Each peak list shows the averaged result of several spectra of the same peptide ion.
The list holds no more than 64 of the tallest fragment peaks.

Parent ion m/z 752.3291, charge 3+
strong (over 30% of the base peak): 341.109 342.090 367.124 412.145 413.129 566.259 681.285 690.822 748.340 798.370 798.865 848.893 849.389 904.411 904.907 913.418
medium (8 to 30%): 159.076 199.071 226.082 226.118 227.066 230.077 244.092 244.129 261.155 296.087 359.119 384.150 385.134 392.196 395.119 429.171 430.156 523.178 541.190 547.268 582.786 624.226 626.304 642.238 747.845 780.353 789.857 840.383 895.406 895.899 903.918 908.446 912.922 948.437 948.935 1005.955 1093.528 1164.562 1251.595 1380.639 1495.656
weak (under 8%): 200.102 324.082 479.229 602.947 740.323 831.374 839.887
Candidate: ENN[+0.9840]AQTTN[+0.9840]ESAGQKVDSSMNK
How sure: low
Runners-up: EN[+0.9840]NAQTTN[+0.9840]ESAGQKVDSSMNK [very low]
Protein match: Osmotically-inducible protein Y (osmY, P0AFH8)
Position in protein: 29-49
Fragment annotation for the leading candidate: y16 2+ at 849.39 | y15 2+ at 798.87 | y17-NH3 2+ at 904.91 | y14 2+ at 748.34 | b3-H2O at 341.11 | y17-H2O 2+ at 904.41 | b4-H2O at 412.15 | b4-NH3 at 413.13 | y17 2+ at 913.42 | y5 at 566.26 | y13 2+ at 690.82 | b3-NH3 at 342.09 | y6 at 681.29 | y2 at 261.16 | y7 at 780.35 | y12 2+ at 626.30 | y18 2+ at 948.94 | y10 at 1093.53 | y12 at 1251.60 | b2-NH3 at 227.07 | y8 at 908.45 | b4 at 430.16 | y16-H2O 2+ at 840.38 | y11 at 1164.56 | internal NN[+0.9840] at 230.08 | b5-NH3 at 541.19 | y15-H2O 2+ at 789.86 | y10 2+ at 547.27 | b2 at 244.09 | internal NN[+0.9840]AQ at 429.17 | y3 at 392.20 | y2-NH3 at 244.13 | y14 at 1495.66 | y11 2+ at 582.79 | b2-H2O at 226.08 | b6-NH3 at 642.24 | b3 at 359.12 | internal SA at 159.08 | y13 at 1380.64 | y4 at 479.23 | internal AQ at 200.10

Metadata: Taxon: Escherichia coli. Ion dissociation was performed by HCD.